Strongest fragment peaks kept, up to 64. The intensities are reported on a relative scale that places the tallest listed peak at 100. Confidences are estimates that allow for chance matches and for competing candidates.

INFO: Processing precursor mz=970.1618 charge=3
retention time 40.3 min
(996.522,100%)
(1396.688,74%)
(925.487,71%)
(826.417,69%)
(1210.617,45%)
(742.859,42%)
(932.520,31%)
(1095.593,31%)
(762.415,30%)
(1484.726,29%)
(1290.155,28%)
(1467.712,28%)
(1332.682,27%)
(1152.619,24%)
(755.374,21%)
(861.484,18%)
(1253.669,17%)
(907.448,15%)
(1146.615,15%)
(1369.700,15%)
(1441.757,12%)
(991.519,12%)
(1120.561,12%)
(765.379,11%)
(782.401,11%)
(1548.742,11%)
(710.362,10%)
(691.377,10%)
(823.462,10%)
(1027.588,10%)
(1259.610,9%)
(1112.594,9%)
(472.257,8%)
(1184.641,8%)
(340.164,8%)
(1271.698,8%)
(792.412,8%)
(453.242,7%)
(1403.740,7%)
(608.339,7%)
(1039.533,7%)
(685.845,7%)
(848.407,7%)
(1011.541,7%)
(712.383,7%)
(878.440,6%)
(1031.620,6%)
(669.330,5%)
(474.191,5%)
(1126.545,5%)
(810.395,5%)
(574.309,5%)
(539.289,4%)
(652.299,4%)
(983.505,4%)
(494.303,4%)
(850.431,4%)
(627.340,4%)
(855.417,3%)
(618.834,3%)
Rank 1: SLEPQNLKELTSTAGEDVAVAM(ox)NTFVK
Match probability: 99%
Chemical formula: C125H206N32O45S; Calculated mass: 2907.4536 Da; Cleavages seen: 16 of 26
Interpreted peaks:
340.164  int. PQN
494.303  y4
539.289  y10-H2O^2
608.339  y5
618.834  b11-NH3^2
627.340  b11^2
652.299  b6-NH3
669.330  b6
691.377  y6-CH4SO
712.383  b13-H2O^2
755.374  y6
762.415  y7-CH4SO
765.379  b7-NH3
782.401  b7
826.417  y7
861.484  y8-CH4SO
907.448  b17^2
925.487  y8
932.520  y9-CH4SO
983.505  b19-H2O^2
996.522  y9
1039.533  b9
1095.593  y10
1120.561  y21^2
1146.615  y11-CH4SO
1152.619  b10
1210.617  y11
1253.669  b11
1290.155  y24^2
1332.682  y13-CH4SO
1396.688  y13
1441.757  b13
1467.712  y14

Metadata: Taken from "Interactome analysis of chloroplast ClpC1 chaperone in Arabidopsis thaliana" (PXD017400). Taxon: Arabidopsis thaliana. Recorded for this sample: material: rosette leaf, StrepTactin affinity eluate. Digest: trypsin. Measured on Q Exactive.